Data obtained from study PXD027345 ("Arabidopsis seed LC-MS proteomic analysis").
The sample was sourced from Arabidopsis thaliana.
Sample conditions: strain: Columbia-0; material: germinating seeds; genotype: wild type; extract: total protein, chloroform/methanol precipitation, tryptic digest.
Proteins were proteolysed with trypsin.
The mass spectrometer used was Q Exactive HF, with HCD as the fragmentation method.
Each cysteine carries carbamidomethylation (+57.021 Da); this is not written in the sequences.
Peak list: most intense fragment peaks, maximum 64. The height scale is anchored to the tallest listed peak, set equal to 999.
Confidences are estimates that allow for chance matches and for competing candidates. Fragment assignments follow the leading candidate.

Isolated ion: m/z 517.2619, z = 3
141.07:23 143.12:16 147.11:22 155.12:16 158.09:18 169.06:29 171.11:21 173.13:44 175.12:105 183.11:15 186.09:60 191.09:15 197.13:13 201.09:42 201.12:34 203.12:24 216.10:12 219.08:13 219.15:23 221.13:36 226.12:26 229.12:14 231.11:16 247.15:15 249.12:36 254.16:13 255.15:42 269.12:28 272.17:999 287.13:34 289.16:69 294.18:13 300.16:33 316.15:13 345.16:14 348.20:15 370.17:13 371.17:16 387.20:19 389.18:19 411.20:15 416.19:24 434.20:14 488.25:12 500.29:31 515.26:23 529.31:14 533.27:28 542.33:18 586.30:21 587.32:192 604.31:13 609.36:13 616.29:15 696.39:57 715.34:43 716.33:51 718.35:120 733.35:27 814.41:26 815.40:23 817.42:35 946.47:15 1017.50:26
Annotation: 143.12: internal-VA-CO, 158.09: a2, 169.06: b2-NH3, 171.11: internal-VA, 173.13: internal-SL-CO, 175.12: y1, 183.11: internal-SL-H2O, 186.09: b2, 191.09: internal-MS-CO, 201.09: internal-AE, 201.12: internal-SL, 203.12: internal-VM-CO, 216.10: internal-NT, 219.08: internal-MS, 219.15: internal-FV-CO, 221.13: internal-TF-CO, 229.12: internal-EV, 231.11: internal-VM, 247.15: internal-FV, 249.12: internal-TF, 254.16: y2-H2O, 255.15: y2-NH3, 269.12: b3-H2O, 272.17: y2, 287.13: b3, 300.16: internal-VAE, 316.15: internal-SLD, 370.17: y3-NH3, 387.20: y3, 416.19: b4-H2O, 434.20: b4, 500.29: y4, 515.26: b5-H2O, 533.27: b5, 586.30: b6-H2O, 587.32: y5, 604.31: b6, 715.34: b7-H2O, 716.33: b7-NH3, 718.35: y6, 733.35: b7, 814.41: b8-H2O, 815.40: b8-NH3, 817.42: y7, 946.47: y8, 1017.50: y9
Best match: ANTFVAEVMSLDPR
Posterior probability: 0.99
Mods: none
Calculated mass: 1548.7606 Da
Precursor mass error: +2.1 ppm
Precursor neutral mass: 1548.764 Da
Stretches of unproven order: A1-N2